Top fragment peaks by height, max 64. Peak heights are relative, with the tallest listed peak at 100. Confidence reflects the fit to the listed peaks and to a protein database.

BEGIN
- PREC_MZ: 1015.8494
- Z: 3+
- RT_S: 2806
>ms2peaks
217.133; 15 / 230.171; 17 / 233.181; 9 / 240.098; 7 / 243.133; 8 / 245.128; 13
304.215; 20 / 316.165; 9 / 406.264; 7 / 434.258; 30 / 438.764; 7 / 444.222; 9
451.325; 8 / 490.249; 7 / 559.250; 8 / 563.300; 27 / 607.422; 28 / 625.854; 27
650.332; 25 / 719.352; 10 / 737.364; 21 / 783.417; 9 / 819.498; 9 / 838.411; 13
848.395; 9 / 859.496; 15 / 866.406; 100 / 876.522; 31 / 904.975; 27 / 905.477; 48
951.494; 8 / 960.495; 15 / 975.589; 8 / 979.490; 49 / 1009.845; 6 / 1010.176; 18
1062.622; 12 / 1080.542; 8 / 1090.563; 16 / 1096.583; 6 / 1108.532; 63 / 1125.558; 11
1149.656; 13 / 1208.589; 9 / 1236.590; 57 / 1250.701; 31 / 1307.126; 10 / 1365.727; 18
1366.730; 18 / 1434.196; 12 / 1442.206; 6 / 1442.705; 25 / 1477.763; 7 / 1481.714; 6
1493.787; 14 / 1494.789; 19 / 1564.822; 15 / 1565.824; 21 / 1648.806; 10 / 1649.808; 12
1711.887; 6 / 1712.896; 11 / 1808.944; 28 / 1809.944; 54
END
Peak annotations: 607.422 is y2+; 304.215 is y2++; 819.498 is y4+; 876.522 is y5+; 438.764 is y5++; 975.589 is y6+; 1062.622 is y7+; 1149.656 is y8+; 1250.701 is y9+; 625.854 is y9++; 1365.727 is y10+; 1493.787 is y11+; 1564.822 is y12+; 1711.887 is y13+; 1808.944 is y14+; 904.975 is y14++; 434.258 is b1+; 563.300 is b2+; 650.332 is b3+; 737.364 is b4+; 866.406 is b5+; 979.490 is b6+; 1108.532 is b7+; 1236.590 is b8+; 859.496 is y5-NH3+; 960.495 is y15-NH3++; 719.352 is b4-H2O+; 848.395 is b5-H2O+; 406.264 is a1+; 838.411 is a5+; 951.494 is a6+; 1080.542 is a7+; 1208.589 is a8+; 1009.845 is prec-NH3+++; 217.133 is int(PF-CO); 243.133 is int(EL); 245.128 is int(PF); 316.165 is int(PFA); 444.222 is int(QPFA); 559.250 is int(PFAQD); 905.477 is y14++ 13C; 1010.176 is prec-NH3+++ 13C; 1366.730 is y10+ 13C; 1494.789 is y11+ 13C; 1565.824 is y12+ 13C; 1712.896 is y13+ 13C; 1809.944 is y14+ 13C
What it could be: {"[+304.2071]-EESSELEQPFAQDTSSVGPDRK[+304.2071] selected as M+1": "strong, 90%"}
Modifications: a TMTpro tag on the N-terminus and a TMTpro tag on K22 | Elemental formula: C117[13C]14H208N30[15N]4O48 | Calculated mass: 3043.5231 Da | Observed mass: 3044.526 Da (M+1 peak)

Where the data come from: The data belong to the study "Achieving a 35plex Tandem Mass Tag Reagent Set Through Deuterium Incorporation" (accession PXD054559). The sample material stems from Homo sapiens. Protease used: trypsin. Fragmented using HCD.